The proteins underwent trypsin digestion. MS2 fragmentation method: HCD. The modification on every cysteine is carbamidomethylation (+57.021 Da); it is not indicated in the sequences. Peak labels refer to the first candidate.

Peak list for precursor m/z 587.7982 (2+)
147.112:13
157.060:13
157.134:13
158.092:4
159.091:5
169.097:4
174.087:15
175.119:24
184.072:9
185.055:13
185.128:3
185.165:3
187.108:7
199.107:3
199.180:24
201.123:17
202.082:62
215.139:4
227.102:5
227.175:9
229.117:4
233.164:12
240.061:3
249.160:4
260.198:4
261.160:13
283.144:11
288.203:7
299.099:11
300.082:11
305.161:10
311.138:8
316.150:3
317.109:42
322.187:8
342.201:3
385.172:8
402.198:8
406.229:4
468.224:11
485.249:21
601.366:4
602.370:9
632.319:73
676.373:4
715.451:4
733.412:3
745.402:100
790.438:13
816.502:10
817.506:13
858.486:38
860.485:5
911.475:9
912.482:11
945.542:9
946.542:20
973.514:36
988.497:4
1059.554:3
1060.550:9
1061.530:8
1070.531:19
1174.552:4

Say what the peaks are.
| m/z | ion |
|---|---|
| 175.12 | y1 |
| 322.19 | y2 |
| 485.25 | y3 |
| 632.32 | y4 |
| 745.40 | y5 |
| 858.49 | y6 |
| 973.51 | y7 |
| 1060.55 | y8 |
| 202.08 | b2 |
| 317.11 | b3 |
| 158.09 | y1-NH3 |
| 305.16 | y2-NH3 |
| 468.22 | y3-NH3 |
| 184.07 | b2-H2O |
| 185.06 | b2-NH3 |
| 299.10 | b3-H2O |
| 300.08 | b3-NH3 |
| 174.09 | a2 |
| 199.18 | internal II-CO |
| 201.12 | internal DI-CO |
| 227.18 | internal II |
| 229.12 | internal DI |
| 233.16 | internal IF-CO |
| 261.16 | internal IF |
| 283.14 | internal FY-CO |
| 311.14 | internal FY |
| 316.15 | internal SDI |
| 342.20 | internal DII |

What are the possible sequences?
NSDIIFYFR
Probability: 99%

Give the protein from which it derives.
Phosphoenolpyruvate carboxylase (B9G79_15375, A0A1Z3NBK1, Bdellovibrio bacteriovorus), residues 165 to 173.

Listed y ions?
y1, y2, y3, y4, y5, y6, y7 and y8.